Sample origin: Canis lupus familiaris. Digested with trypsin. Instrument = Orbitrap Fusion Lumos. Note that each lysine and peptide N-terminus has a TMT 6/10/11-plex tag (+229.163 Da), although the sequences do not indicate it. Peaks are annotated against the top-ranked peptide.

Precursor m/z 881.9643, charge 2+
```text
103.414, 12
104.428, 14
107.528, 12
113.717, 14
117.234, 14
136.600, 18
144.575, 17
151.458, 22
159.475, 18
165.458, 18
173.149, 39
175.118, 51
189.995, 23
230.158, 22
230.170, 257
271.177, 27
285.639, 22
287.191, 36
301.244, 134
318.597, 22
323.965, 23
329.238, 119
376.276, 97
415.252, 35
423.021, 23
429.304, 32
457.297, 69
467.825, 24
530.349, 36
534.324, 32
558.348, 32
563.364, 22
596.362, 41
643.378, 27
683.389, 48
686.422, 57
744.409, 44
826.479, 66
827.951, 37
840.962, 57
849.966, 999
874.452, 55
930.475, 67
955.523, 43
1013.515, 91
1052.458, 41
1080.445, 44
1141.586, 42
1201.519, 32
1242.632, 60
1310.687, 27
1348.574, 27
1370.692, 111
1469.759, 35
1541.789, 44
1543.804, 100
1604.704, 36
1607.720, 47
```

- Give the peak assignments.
  y1 +R = 175.118; y6 = 686.422; b1 +V = 329.238; b2 +Q = 457.297; b3 +T = 558.348; b5 +GE = 744.409; b7 +EG = 930.475; y2-NH3 = 271.177; y8-CH4SO = 826.479; y9-CH4SO = 955.523; y11-CH4SO = 1141.586; y12-CH4SO = 1242.632; y13-CH4SO = 1370.692; b8-CH4SO = 1013.515; b11-CH4SO = 1310.687; a1 = 301.244; a2 = 429.304; a3 = 530.349; precursor-CH4SO^2 = 849.966; cleaved tag = 230.170

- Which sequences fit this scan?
  - VQTGEEGM(+15.99)PLSTIR (high)

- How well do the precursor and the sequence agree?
  m/z (calc) = 881.9640; error = +0.4 ppm.

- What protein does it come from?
  Cyclin-dependent kinase 4 (CDK6, A0A8C0TA97), residues 47 to 60.